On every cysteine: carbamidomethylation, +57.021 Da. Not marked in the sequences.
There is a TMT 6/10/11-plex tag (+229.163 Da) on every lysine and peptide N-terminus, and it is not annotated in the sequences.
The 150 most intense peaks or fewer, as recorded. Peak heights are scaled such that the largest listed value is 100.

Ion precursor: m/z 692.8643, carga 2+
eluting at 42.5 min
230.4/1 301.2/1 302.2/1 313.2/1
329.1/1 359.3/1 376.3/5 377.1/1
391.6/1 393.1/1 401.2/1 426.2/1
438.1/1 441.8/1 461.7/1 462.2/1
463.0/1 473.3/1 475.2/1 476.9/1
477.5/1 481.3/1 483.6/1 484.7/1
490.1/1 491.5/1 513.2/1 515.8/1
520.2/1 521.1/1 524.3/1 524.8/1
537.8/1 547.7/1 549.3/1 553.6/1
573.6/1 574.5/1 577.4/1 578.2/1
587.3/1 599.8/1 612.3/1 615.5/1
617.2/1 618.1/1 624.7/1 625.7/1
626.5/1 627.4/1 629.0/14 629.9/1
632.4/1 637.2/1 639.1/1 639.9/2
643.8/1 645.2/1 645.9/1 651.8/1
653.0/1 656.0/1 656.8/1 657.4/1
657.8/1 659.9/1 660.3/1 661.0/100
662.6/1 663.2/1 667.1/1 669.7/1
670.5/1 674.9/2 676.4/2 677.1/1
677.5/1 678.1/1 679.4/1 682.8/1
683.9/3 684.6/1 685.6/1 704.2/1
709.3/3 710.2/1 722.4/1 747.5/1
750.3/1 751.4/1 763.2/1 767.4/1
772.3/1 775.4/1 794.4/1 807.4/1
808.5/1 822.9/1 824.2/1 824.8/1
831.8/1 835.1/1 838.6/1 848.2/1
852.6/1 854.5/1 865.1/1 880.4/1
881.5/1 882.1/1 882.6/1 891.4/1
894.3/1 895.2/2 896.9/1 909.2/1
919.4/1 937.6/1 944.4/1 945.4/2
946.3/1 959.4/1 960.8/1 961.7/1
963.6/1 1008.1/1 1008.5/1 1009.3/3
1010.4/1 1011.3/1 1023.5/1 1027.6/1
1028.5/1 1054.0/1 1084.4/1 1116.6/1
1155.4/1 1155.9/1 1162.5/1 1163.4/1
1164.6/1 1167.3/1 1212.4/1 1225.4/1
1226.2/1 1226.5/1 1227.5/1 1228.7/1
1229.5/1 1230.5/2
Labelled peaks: 376.3 (y1); 709.3 (y4); 1009.3 (b7); 683.9 (parent-18^2); 377.1 (y1+i); 710.2 (y4+i); 1010.4 (b7+i)
Matches:
1. M(+15.99)IADAM(+15.99)DK (good, 90%)
Molecular formula: C52[13C]8H103N11[15N]2O19S2
Precursor mass error: -0.2 ppm
Intensity explained: 8%
Bonds covered: 2 of 7
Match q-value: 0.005
Neutral mass: 1383.714 Da

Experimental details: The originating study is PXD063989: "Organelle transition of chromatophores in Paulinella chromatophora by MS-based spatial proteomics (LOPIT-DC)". Organism: Paulinella chromatophora. Sample conditions: material: cells; channels: 10 differential centrifugation fractions plus whole cell lysate. Enzyme: trypsin. Instrument: Orbitrap Fusion Lumos, CID. Fragment tolerance: 0.5 m/z.